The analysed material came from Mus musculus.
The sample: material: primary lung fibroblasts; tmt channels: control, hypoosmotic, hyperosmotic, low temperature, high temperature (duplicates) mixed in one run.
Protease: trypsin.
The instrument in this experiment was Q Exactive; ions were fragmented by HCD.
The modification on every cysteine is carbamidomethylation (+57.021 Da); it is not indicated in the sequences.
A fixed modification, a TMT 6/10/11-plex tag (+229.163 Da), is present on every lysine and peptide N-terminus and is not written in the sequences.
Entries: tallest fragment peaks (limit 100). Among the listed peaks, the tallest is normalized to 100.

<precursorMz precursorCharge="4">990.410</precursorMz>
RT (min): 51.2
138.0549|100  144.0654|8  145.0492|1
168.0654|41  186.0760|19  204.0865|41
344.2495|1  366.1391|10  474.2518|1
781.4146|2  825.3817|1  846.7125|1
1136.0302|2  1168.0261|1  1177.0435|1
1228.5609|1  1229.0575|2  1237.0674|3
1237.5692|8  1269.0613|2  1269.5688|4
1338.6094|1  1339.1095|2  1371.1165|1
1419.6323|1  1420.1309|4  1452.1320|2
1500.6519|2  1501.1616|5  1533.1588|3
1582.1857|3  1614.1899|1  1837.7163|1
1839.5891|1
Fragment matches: nothing assigned
Sequence: unassigned